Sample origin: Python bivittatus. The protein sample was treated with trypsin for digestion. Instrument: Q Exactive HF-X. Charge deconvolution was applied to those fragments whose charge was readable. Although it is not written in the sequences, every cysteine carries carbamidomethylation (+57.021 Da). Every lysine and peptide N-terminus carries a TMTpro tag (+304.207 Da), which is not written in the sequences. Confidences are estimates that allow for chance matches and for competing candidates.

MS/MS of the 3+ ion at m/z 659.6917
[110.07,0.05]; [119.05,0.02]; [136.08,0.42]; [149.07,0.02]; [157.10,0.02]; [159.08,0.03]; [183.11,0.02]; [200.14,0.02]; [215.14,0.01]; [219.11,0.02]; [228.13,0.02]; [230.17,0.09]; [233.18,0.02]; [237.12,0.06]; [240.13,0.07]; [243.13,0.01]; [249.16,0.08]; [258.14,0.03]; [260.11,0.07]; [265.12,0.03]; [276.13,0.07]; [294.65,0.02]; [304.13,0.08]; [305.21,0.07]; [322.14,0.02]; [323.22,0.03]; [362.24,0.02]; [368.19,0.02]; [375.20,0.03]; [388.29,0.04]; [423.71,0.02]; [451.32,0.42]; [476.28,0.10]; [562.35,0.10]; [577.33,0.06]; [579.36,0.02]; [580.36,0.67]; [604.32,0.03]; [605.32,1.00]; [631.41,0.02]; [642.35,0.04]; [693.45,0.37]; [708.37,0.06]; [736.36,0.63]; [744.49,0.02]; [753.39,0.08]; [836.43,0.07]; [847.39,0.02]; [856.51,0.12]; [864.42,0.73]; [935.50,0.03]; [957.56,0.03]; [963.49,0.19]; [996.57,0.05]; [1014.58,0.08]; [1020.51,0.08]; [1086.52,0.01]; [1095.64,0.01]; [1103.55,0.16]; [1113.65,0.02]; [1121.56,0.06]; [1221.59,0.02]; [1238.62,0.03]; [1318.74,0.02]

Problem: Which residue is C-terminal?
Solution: It is lysine (K).

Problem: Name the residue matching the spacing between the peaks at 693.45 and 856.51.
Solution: Delta = 163.06; match: tyrosine (Y) (residue mass 163.06).

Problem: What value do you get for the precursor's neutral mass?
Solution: 1976.053 Da, obtained as 3 × (m/z − 1.00728).

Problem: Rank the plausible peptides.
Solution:
1. GNEMQVGTYIEK | 99%

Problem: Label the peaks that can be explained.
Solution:
136.08 → imm. Y
157.10 → VG internal
159.08 → GT internal
200.14 → QV-CO internal
215.14 → IE-CO internal
228.13 → QV internal
237.12 → TY-CO internal
240.13 → VGT-H2O internal
243.13 → IE internal
258.14 → VGT internal
260.11 → MQ internal
265.12 → TY internal
304.13 → GTY-H2O internal
305.21 → intact tag
322.14 → GTY internal
362.24 → b1
451.32 → y1
476.28 → b2
562.35 → y2-H2O
577.33 → a3
580.36 → y2
605.32 → b3
693.45 → y3
708.37 → a4
736.36 → b4
836.43 → a5
847.39 → b5-NH3
856.51 → y4
864.42 → b5
935.50 → a6
957.56 → y5
963.49 → b6
996.57 → y6-H2O
1014.58 → y6
1020.51 → b7
1095.64 → y7-H2O
1103.55 → b8-H2O
1113.65 → y7
1121.56 → b8

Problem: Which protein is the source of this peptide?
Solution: NADH-ubiquinone oxidoreductase 75 kDa subunit, mitochondrial (NDUFS1, A0A9F2R522), residues 144 to 155.

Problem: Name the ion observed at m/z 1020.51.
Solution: m/z 1020.51 = b7; the first 7 residues (GNEMQVG), charge 1+.